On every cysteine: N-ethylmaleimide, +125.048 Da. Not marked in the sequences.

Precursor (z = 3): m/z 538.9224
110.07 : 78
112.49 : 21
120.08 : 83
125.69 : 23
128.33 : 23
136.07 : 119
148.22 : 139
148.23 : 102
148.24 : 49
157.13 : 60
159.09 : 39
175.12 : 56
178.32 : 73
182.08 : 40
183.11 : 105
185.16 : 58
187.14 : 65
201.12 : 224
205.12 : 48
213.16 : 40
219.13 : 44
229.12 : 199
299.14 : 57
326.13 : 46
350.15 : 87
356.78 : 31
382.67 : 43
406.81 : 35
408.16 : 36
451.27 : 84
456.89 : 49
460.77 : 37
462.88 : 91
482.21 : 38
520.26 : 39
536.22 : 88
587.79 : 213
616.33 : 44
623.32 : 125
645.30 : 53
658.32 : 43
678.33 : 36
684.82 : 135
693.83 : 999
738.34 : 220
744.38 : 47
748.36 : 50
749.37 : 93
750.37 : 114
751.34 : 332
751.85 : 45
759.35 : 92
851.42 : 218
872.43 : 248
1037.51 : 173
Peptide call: IDPDHWIDGDYLR
Match probability: 0.99
Mods: none
Molecular formula: C73H103N19O23
Error: -1.3 ppm
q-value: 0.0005
Measured neutral mass: 1613.745 Da
Annotation: 110.07 -> imm. H; 136.07 -> imm. Y; 159.09 -> imm. W; 175.12 -> y1; 201.12 -> a2; 229.12 -> b2; 350.15 -> internal PDH; 382.67 -> b6²⁺; 451.27 -> y3; 462.88 -> y11³⁺; 536.22 -> internal PDHW; 587.79 -> y9²⁺; 623.32 -> y5; 645.30 -> y10²⁺; 684.82 -> y11-H2O²⁺; 693.83 -> y11²⁺; 738.34 -> y6; 751.34 -> y12²⁺; 851.42 -> y7; 1037.51 -> y8

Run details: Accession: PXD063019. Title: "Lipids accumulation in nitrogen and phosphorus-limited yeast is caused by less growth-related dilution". Organisms in this study: Yarrowia lipolytica and Rhodotorula toruloides. Conditions of this sample: strain: IFO0880; material: cells; method: label-free data-dependent acquisition, Orbitrap Fusion Lumos. For digestion, trypsin was used. Fragmentation technique: HCD.